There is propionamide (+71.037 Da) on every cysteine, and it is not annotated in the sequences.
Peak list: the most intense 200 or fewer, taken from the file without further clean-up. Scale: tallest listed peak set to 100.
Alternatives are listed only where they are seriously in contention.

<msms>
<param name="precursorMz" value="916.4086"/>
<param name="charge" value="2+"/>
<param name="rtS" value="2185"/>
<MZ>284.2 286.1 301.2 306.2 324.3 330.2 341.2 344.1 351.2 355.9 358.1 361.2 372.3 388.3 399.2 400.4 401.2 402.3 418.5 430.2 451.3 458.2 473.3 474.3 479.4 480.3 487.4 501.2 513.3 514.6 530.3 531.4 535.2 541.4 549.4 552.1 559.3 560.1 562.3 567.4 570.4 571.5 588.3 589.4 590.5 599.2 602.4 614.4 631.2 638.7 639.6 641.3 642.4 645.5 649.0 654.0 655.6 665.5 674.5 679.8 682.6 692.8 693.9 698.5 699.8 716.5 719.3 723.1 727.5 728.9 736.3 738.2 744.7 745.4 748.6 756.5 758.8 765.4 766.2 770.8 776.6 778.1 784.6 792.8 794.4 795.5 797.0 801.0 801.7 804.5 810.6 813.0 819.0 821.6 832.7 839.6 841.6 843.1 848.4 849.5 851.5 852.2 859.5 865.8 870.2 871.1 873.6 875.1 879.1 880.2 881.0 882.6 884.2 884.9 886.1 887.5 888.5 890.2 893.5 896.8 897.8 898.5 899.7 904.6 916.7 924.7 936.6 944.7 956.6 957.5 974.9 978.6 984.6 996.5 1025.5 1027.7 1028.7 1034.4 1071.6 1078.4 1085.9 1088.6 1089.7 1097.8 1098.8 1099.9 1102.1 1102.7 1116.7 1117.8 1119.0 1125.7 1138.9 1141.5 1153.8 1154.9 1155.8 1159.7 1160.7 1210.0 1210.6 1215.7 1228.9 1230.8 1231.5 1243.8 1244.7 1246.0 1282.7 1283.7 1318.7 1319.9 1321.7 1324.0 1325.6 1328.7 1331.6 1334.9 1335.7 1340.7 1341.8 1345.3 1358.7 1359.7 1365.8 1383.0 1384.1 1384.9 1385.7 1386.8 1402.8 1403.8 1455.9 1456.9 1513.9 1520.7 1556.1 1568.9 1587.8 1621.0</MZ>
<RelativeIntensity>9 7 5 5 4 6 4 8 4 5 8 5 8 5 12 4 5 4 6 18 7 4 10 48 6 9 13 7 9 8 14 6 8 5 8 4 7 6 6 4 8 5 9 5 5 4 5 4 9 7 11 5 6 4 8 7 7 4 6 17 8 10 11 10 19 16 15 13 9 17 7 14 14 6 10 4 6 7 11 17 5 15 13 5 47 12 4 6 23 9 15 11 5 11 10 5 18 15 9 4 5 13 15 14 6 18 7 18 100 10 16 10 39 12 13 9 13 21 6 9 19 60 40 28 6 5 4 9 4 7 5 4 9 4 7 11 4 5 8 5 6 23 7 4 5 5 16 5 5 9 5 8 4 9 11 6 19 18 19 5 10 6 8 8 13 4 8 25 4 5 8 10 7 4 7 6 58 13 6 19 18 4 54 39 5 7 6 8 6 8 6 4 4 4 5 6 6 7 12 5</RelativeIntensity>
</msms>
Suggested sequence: MIGQATAADQEKNPEGDG
Est. probability: 99%
Lower-ranked matches: n/a
Modifications: none; Formula: C73H118N22O31S; Theoretical neutral mass: 1830.8054 Da; Explained intensity: 28%; Bond coverage: 12 of 17; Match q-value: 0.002; Protein: Protein AF1q (MLLT11, Q13015); Position in protein: 48-65; Species: Homo sapiens; Measured neutral mass: 1830.803 Da; Peptide ends: one end was not made by the enzyme; Order not shown by the fragments: M1-I2, Q10-K12, E15-D17
What each peak is:
474.3,y5
588.3,y6
487.4,y9^2
1088.6,y10
1159.7,y11
1331.6,y13
1402.8,y14
766.2,y15^2
1587.8,y16
794.4,y16^2
430.2,b4
501.2,b5
602.4,b6
859.5,b9
1244.7,b12
1358.7,b13
1455.9,b14
879.1,b17^2
1141.5,y11-18
284.2,b3-18
727.5,b8-17
1340.7,b13-18
473.3,a5
645.5,a7
716.5,y7 or a8
1089.7,y10 iso1
1341.8,b13-18 iso1
1359.7,b13 iso1
1403.8,y14 iso1
1456.9,b14 iso1

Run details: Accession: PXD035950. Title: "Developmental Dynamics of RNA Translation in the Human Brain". The biological source of the sample is Homo sapiens. Sample details: material: neurons. Peptides were generated by digestion with trypsin. MS/MS on LTQ Orbitrap Velos, fragmentation by CID. Fragment tolerance: 0.5 m/z.